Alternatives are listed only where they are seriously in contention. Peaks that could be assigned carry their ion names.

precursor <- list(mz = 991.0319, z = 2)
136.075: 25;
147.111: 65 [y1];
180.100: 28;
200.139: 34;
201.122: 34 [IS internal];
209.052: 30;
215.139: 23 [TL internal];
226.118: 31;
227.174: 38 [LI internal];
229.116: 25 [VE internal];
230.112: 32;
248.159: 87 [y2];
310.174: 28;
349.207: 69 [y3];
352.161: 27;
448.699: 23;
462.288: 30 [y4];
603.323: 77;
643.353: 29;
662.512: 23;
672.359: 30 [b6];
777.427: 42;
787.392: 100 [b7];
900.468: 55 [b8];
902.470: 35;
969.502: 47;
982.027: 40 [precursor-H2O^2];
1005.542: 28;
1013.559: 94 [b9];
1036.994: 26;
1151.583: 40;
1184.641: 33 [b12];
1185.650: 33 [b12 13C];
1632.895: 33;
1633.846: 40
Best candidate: RISSVEDLIGGGFSTLTTK [very high, 99%]
Modified residues: none
Elemental formula: C86H145N23O30
Precursor mass error: -1.8 ppm
Matched intensity: 53%
Bonds covered: 9 of 18
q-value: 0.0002
Species: Nitrospira moscoviensis
Precursor neutral mass: 1980.049 Da

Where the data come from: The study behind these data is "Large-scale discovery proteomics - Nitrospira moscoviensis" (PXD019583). Source organism: Nitrospira moscoviensis. Sample details: run type: fraction series; strain: M-1; genome: NZ_CP011801.1; material: cells; medium: NOB mineral salts medium with nitrite; setting: membrane bioreactor, steady state; extract: soluble protein fraction, high pH reversed-phase fractionated; fraction: high pH fraction 7. Proteins were subjected to digestion with trypsin. The peptides were measured on Q Exactive.